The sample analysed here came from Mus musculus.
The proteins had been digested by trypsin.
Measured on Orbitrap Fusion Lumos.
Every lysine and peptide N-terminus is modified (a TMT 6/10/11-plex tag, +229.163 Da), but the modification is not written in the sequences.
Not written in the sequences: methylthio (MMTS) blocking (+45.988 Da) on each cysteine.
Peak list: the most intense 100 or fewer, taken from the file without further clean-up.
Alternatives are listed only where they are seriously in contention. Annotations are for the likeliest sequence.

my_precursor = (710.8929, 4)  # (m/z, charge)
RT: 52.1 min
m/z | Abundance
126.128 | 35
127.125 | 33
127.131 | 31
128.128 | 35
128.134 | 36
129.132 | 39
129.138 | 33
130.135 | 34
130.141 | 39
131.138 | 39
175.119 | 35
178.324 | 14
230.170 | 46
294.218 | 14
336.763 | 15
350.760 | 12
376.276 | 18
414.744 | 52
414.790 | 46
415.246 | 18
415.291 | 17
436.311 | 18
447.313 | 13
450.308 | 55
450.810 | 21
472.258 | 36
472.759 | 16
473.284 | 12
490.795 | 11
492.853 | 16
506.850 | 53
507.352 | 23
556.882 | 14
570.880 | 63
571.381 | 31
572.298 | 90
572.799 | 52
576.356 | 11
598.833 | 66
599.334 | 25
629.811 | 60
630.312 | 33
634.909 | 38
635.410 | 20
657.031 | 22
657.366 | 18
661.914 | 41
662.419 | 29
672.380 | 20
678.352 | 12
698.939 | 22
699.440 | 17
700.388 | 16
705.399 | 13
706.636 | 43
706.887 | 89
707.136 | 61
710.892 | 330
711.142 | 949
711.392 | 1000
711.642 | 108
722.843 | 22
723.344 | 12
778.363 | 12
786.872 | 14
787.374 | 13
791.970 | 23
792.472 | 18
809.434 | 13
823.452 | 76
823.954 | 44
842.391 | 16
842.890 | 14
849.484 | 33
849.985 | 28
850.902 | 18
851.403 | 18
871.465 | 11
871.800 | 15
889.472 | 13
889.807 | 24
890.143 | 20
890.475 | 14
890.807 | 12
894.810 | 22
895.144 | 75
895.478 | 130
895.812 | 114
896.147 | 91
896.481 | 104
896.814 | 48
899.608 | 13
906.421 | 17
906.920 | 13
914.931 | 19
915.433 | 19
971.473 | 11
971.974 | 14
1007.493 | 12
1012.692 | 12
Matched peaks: 175.119: y1 +R, 473.284: y4 +GLQ, 672.380: y6 +AQ, 414.744: y7++ +R, 472.258: y8++ +D, 572.298: y10++ +AE, 629.811: y11++ +D, 722.843: y13++ +AD, 786.872: y14++ +Q, 850.902: y15++ +Q, 914.931: y16++ +Q, 971.473: y17++ +L, 294.218: b1++ +K, 350.760: b2++ +I, 414.790: b3++ +Q, 899.608: b4 +A, 450.308: b4++, 1012.692: b5 +L, 506.850: b5++, 570.880: b6++ +Q, 634.909: b7++ +Q, 698.939: b8++ +Q, 791.970: b10++ +AD, 849.484: b11++ +D, 778.363: y14-NH3++, 842.391: y15-NH3++, 906.421: y16-NH3++, 706.636: prec-NH3++++, 710.892: prec++++, 230.170: tag ion, 126.128: reporter ion, 127.125: reporter ion, 127.131: reporter ion, 128.128: reporter ion, 128.134: reporter ion, 129.132: reporter ion, 129.138: reporter ion, 130.135: reporter ion, 130.141: reporter ion, 131.138: reporter ion, 415.246: y7++ iso1, 415.291: b3++ iso1, 450.810: b4++ iso1, 472.759: y8++ iso1, 507.352: b5++ iso1, 571.381: b6++ iso1, 572.799: y10++ iso1, 630.312: y11++ iso1, 635.410: b7++ iso1, 699.440: b8++ iso1, 706.887: prec-NH3++++ iso1, 707.136: prec-NH3++++ iso2, 711.142: prec++++ iso1, 711.392: prec++++ iso2, 711.642: prec++++ iso3, 723.344: y13++ iso1, 787.374: y14++ iso1, 792.472: b10++ iso1, 842.890: y15-NH3++ iso1, 849.985: b11++ iso1, 851.403: y15++ iso1, 906.920: y16-NH3++ iso1, 915.433: y16++ iso1, 971.974: y17++ iso1
Proposed peptides:
1. KIQALQQQADDAEDRAQGLQR - near certain
Modified residues: only the fixed ones; Formula: C113[13C]8H204N36[15N]2O40; Theoretical neutral mass: 2839.5306 Da; Mass error: +4.2 ppm; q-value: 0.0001